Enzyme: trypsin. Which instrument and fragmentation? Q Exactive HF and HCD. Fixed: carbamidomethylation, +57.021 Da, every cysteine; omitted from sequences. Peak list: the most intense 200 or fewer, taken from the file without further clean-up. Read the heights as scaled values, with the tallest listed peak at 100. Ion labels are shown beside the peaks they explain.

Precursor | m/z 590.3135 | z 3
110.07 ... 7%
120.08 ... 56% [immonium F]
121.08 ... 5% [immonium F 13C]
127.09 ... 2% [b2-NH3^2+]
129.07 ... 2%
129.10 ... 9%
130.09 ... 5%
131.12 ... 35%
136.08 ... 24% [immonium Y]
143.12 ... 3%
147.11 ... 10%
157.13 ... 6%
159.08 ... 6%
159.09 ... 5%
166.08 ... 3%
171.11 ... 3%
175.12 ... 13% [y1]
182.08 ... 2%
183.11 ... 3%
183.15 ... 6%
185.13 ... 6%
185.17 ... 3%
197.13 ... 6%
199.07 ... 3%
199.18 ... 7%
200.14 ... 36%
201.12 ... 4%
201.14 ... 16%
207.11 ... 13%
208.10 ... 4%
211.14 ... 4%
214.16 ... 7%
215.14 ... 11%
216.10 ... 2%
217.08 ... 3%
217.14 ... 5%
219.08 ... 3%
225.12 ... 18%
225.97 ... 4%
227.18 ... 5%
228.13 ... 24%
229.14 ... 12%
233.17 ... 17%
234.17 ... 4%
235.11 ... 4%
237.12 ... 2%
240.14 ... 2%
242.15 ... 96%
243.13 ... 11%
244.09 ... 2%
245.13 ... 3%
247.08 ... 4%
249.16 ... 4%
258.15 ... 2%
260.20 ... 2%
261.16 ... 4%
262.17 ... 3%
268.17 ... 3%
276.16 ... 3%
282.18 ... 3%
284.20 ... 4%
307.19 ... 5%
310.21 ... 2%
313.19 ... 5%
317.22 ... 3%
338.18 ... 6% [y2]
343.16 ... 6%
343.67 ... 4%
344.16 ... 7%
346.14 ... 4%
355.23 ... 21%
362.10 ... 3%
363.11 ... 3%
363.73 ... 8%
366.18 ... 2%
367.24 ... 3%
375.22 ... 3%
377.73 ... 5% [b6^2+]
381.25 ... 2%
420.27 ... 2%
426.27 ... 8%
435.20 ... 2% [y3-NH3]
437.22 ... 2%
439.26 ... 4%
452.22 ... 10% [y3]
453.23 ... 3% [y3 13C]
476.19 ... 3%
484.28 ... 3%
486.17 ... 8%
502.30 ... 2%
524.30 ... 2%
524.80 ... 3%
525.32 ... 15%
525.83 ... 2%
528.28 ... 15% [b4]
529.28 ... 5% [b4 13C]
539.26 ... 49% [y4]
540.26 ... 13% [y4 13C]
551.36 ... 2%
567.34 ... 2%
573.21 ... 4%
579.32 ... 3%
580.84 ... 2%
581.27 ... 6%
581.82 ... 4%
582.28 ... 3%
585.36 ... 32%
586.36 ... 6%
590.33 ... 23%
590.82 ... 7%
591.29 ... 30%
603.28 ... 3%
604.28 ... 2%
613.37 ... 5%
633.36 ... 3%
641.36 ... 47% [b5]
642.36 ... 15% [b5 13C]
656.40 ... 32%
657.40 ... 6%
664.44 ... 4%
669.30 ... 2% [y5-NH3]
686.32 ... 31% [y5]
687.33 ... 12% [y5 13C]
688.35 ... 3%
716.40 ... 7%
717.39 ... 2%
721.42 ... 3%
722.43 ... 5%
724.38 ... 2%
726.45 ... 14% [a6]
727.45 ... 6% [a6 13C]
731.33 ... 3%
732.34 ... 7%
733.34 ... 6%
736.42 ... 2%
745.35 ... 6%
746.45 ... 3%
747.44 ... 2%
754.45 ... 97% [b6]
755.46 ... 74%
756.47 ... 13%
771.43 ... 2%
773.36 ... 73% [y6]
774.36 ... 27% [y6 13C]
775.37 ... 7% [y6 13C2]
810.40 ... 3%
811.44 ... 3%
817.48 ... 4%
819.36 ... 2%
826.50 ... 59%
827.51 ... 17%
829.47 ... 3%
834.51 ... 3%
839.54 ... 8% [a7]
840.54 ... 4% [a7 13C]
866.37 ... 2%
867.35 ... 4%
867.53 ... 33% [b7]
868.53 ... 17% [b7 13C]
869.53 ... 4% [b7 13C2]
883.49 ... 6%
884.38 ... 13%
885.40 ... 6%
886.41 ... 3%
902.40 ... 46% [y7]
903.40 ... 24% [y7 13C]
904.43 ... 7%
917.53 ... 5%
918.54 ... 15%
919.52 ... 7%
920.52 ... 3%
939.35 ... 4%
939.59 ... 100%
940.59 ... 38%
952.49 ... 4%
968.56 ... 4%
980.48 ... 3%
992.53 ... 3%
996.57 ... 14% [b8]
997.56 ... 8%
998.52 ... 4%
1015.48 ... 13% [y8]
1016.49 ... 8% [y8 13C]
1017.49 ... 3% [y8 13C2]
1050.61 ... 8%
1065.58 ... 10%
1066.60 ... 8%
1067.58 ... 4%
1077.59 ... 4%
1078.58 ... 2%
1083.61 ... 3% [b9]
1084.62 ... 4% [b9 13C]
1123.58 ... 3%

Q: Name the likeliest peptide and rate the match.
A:
1. LREELLLESFSNYR (confidence 99%)
Another precursor seems to contribute: LQLAVAPLVEK, 2+, precursor 590.87. Ions: y1 147.11, b2 242.15, b3 355.23, y3 375.22, b4 426.27, y5 585.36, y6 656.40, y8 826.50, y9 939.59